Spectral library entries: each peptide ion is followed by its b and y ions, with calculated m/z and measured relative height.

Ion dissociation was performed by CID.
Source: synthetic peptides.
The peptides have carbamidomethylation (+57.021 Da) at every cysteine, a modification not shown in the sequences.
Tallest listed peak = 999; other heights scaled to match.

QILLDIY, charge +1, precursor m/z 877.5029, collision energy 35
295.17 10 y2
355.23 50 b3
468.32 60 b4
523.28 30 y4
583.34 350 b5
636.36 80 y5
696.43 999 b6
749.44 20 y6

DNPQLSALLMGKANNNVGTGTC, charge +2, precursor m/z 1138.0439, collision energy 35
337.12 20 y3
438.17 70 y4
455.19 30 b4
495.19 430 y5
568.27 90 b5
594.26 190 y6
596.77 10 y12++
655.30 60 b6
662.29 10 y13++
708.30 280 y7
718.83 20 y14++
726.34 90 b7
727.38 30 b14++
784.40 30 b15++
810.90 50 y16++
822.34 270 y8
839.43 350 b8
841.42 60 b16++
854.41 90 y17++
890.95 260 b17++
910.95 80 y18++
919.46 100 b18++
936.38 280 y9
952.51 809 b9
969.99 220 b19++
974.98 60 y19++
998.50 100 b20++
1007.42 260 y10
1023.51 460 y20++
1049.02 410 b21++
1080.53 260 y21++
1083.55 999 b10
1140.57 50 b11

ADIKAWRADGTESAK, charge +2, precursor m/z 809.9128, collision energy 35
305.18 40 y3
428.25 10 b4
499.29 20 b5
535.27 10 y5
592.29 190 y6
593.30 50 b11++
596.29 30 y11++
657.83 20 b12++
660.34 60 y12++
701.34 20 b13++
707.32 10 y7
716.88 999 y13++
736.86 50 b14++
774.39 20 y14++
778.36 60 y8
841.47 70 b7
912.51 20 b8
934.46 20 y9
1027.53 240 b9
1120.54 50 y10
1185.60 20 b11
1191.58 70 y11
1314.64 60 b12
1401.68 10 b13
1472.71 20 b14

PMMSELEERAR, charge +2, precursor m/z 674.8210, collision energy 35
229.10 392 b2
246.16 333 y2
360.14 215 b3
387.22 215 y6++
402.26 646 y3
447.17 137 b4
451.74 59 y7++
495.25 196 y8++
531.30 999 y4
552.25 118 b9++
560.77 548 y9++
576.22 274 b5
587.77 118 b10++
626.29 588 y10++
660.34 392 y5
689.30 196 b6
773.43 666 y6
818.34 470 b7
902.47 98 y7
947.38 372 b8
989.50 157 y8
1103.49 920 b9
1120.54 176 y9
1174.52 529 b10
1251.58 20 y10

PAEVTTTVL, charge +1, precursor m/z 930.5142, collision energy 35
298.14 61 b3
397.21 303 b4
498.26 212 b5
534.31 91 y5
599.30 212 b6
633.38 61 y6
700.35 424 b7
762.42 61 y7
799.42 999 b8